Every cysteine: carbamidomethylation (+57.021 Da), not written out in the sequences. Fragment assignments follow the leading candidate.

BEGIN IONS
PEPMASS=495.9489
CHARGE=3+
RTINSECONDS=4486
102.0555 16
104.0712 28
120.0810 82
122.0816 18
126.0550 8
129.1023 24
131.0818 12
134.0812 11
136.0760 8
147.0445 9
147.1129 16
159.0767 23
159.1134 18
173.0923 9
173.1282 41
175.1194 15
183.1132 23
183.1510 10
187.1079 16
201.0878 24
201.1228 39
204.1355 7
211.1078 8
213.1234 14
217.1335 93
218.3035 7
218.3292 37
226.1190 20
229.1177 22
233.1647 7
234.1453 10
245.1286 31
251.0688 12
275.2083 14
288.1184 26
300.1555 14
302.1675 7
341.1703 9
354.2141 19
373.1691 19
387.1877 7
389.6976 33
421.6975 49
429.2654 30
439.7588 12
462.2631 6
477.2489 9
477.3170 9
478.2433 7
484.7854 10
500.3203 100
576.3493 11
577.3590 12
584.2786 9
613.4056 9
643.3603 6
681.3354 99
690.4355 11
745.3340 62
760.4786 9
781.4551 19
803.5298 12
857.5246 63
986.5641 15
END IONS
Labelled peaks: 147.1129 is y1 +K; 275.2083 is y2 +K; 500.3203 is y4 +PQ; 613.4056 is y5 +I; 760.4786 is y6 +F; 857.5246 is y7 +P; 429.2654 is y7++; 986.5641 is y8 +E; 643.3603 is y11++ +AEV; 201.1228 is b2 +LS; 129.1023 is y1-H2O; 484.7854 is y8-H2O++; 183.1132 is b2-H2O; 173.1282 is a2; 288.1184 is int. SAE; 300.1555 is int. AEV; 354.2141 is int. PQK; 387.1877 is int. SAEV; 102.0555 is imm(E); 120.0810 is imm(F)
Proposed peptides:
1. LSAEVEPFIPQKK | high
Mass error: +0.7 ppm
Cleavages seen: 8 of 12
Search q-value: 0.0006
Protein match: Selenocysteine insertion sequence-binding protein 2-like (SECISBP2L, Q93073)
Position in protein: 12-24
Taxon: Homo sapiens
Measured neutral mass: 1484.825 Da
Order not shown by the fragments: L1-S2, A3-V5, P10-Q11

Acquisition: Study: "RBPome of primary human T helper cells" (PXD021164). Taxonomy: Homo sapiens. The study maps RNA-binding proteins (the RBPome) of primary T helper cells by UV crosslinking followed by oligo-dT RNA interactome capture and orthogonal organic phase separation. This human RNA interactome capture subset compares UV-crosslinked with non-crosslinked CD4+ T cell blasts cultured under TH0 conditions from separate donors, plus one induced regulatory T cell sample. Sample conditions: material: induced regulatory CD4+ T cells; treatment: UV crosslinking; extract: oligo-dT RNA interactome capture eluate, RNase treated. The digest was prepared with trypsin. Instrument: Q Exactive HF; fragmentation: HCD.